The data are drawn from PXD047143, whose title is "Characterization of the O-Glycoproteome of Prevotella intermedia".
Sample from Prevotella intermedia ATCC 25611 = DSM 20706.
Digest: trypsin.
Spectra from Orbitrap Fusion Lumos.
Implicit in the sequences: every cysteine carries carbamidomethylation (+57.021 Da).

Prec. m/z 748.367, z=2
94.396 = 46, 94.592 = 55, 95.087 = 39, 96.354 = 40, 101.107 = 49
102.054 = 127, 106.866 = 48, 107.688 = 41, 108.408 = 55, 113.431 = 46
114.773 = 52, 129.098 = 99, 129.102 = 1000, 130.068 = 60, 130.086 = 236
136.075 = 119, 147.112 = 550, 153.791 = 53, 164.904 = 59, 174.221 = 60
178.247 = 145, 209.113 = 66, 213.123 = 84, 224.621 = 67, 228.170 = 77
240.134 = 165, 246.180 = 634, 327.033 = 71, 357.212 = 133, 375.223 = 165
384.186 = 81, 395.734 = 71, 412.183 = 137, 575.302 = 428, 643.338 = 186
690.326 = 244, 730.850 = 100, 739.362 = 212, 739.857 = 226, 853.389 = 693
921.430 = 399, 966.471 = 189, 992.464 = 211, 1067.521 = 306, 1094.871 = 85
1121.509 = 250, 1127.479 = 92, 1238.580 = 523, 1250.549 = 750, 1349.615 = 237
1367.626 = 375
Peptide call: KEGNTIYDAEEVK
How sure: confident
Other possibilities: nothing close
Molecular formula: C64H102N16O25; Monoisotopic mass: 1494.7202 Da; Bonds covered: 11 of 12; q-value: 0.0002; Cleavage: one end was not made by the enzyme
Assigned peaks:
- 101.11: a1
- 102.05: imm. E
- 129.10: y1-18
- 130.09: y1-17
- 136.08: imm. Y
- 147.11: y1
- 228.17: y2-18
- 240.13: b2-18
- 246.18: y2
- 357.21: y3-18
- 375.22: y3
- 412.18: b4-17
- 575.30: y5
- 643.34: b6
- 690.33: y6
- 739.36: parent-18^2
- 739.86: parent-17^2
- 853.39: y7
- 921.43: b8
- 966.47: y8
- 992.46: b9
- 1067.52: y9
- 1121.51: b10
- 1238.58: y11
- 1250.55: b11
- 1349.62: b12
- 1367.63: y12